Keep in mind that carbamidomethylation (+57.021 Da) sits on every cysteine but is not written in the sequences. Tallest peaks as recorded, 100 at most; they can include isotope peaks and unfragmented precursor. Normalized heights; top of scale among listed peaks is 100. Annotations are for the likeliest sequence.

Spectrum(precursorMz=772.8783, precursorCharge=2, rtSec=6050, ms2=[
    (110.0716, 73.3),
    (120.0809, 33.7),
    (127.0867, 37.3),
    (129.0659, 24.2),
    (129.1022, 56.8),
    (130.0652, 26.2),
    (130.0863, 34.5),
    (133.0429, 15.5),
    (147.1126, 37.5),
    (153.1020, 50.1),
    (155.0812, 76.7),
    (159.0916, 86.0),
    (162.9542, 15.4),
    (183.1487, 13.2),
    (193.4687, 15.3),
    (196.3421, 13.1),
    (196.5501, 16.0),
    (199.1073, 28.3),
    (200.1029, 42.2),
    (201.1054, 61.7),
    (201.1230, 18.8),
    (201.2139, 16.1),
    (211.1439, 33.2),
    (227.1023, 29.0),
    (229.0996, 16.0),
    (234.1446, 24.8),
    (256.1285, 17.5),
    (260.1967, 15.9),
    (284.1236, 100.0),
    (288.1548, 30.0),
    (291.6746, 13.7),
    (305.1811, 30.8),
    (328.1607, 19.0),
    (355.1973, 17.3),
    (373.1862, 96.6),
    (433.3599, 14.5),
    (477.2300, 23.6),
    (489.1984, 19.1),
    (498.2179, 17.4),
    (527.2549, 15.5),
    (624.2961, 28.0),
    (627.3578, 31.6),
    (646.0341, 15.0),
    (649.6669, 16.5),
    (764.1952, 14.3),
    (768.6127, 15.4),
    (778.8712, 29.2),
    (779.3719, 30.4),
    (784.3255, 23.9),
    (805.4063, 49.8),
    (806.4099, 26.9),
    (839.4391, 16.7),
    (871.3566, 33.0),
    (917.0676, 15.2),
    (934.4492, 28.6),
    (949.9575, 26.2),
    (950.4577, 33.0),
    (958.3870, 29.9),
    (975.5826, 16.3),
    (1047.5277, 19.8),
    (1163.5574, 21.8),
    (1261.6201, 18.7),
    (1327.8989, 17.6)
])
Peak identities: 147.1126 -> y1, 260.1967 -> y2, 805.4063 -> y7, 934.4492 -> y8, 1047.5277 -> y9, 1261.6201 -> y11, 155.0812 -> b2, 284.1236 -> b3, 498.2179 -> b5, 129.1022 -> y1-H2O, 130.0863 -> y1-NH3, 127.0867 -> a2, 256.1285 -> a3, 489.1984 -> internal PEFD, 120.0809 -> imm. F, 806.4099 -> y7 iso1
Rank 1: GPEVDIEGPEFDIK
Confidence in the match: almost certain, 99%
Could also be: none found
Chemical formula: C69H105N15O25
Theoretical neutral mass: 1543.7406 Da
Error: +0.9 ppm
Share of listed intensity explained: 31%
Backbone bonds with an ion: 7 of 13
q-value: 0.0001
Protein: AHNAK nucleoprotein (AHNAK, A0A671VWS5)
Another precursor seems to contribute: LPMPNLRDELHHSGWNACSSCFGDASK [z=4] - 211.1439 -> b2, 234.1446 -> y2, 305.1811 -> y3, 477.2300 -> y5, 624.2961 -> y6, 784.3255 -> y7, 871.3566 -> y8, 958.3870 -> y9

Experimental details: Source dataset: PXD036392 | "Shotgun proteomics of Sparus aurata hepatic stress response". Sample from Sparus aurata. Sample details: material: liver; trial: net handling; time: 45 days. Peptides were generated by digestion with trypsin. Tandem mass spectra were obtained on Q Exactive.